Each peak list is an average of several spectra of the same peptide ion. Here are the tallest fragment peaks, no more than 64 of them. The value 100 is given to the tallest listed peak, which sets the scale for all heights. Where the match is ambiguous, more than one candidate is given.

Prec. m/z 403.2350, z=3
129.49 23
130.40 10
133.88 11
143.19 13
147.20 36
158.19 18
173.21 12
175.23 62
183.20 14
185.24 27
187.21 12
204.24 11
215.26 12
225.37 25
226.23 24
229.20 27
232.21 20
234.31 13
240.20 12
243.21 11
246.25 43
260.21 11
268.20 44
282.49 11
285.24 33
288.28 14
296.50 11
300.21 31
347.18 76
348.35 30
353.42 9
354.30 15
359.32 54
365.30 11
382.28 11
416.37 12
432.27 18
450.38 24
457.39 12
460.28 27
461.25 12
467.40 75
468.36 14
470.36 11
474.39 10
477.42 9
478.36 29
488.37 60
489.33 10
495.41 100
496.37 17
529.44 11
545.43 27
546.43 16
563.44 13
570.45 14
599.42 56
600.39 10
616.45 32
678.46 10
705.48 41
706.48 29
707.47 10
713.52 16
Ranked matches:
* QRPLPQEIAR: 99%
Molecular formula: C52H90N18O15; Theoretical neutral mass: 1206.6833 Da; Stretches of unproven order: Q1-R2
Annotation: 175.23 [y1], 246.25 [y2], 359.32 [y3], 488.37 [y4], 616.45 [y5], 713.52 [y6], 285.24 [b2], 143.19 [b2^2], 382.28 [b3], 495.41 [b4], 158.19 [y1-17], 229.20 [y2-17], 470.36 [y4-18], 268.20 [b2-17], 365.30 [b3-17], 477.42 [b4-18], 478.36 [b4-17], 354.30 [a3], 489.33 [y4 iso1], 496.37 [b4 iso1]

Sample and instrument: The sample comes from Zea mays. Ion dissociation was performed by HCD. Fragments were measured at unit resolution, so match them within 0.5 m/z.